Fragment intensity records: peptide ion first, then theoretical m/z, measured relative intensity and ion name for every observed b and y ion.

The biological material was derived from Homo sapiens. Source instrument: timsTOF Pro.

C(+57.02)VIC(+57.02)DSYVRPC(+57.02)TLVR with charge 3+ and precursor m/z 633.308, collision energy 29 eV
260.106:36.9 "b_2"
373.190:28.2 "b_3"
451.255:38.3 "y_7^2+"
500.790:30.9 "y_8^2+"
582.321:53.7 "y_9^2+"
625.786:20.8 "b_10^2+"
625.837:43.6 "y_10^2+"
683.351:24.2 "y_11^2+"
745.403:6.0 "y_6"
763.366:61.8 "y_12^2+"
819.908:100.0 "y_13^2+"
869.442:44.3 "y_14^2+"
1153.513:30.9 "b_9"

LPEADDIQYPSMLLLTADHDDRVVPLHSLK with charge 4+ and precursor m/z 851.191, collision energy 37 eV
340.187:88.7 "b_3"
411.224:100.0 "b_4"
526.251:25.4 "b_5"
582.348:42.2 "y_10^2+"
641.278:61.9 "b_6"
694.425:16.9 "y_6"
754.362:50.7 "b_7"
801.423:95.8 "y_14^2+"
851.947:67.6 "y_15^2+"
882.420:60.5 "b_8"
908.489:77.5 "y_16^2+"
965.031:95.8 "y_17^2+"
1021.573:90.2 "y_18^2+"
1045.484:50.7 "b_9"
1062.520:31.0 "b_19^2+"
1087.094:29.6 "y_19^2+"
1130.609:14.1 "y_20^2+"
1179.136:83.1 "y_21^2+"
1229.568:29.6 "b_11"
1260.668:31.0 "y_22^2+"
1278.716:15.5 "y_11"
1354.665:38.0 "b_24^2+"
1360.609:61.9 "b_12"
1473.693:14.1 "b_13"

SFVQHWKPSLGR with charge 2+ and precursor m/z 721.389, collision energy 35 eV
334.176:41.4 "b_3"
345.224:29.7 "y_3"
432.257:7.0 "y_4"
462.235:74.2 "b_4"
529.309:32.8 "y_5"
599.294:34.4 "b_5"
657.404:100.0 "y_6"
785.373:35.9 "b_6"
843.484:35.9 "y_7"
913.468:17.2 "b_7"
980.542:39.1 "y_8"
1108.601:24.2 "y_9"
1207.669:40.6 "y_10"

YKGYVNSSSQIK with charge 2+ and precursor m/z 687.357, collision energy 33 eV
260.197:16.1 "y_2"
475.287:73.2 "y_4"
562.320:17.9 "y_5"
725.362:60.7 "b_6"
763.394:17.9 "y_7"
862.463:87.5 "y_8"
1025.526:100.0 "y_9"
1082.548:67.9 "y_10"
1227.600:16.1 "b_11"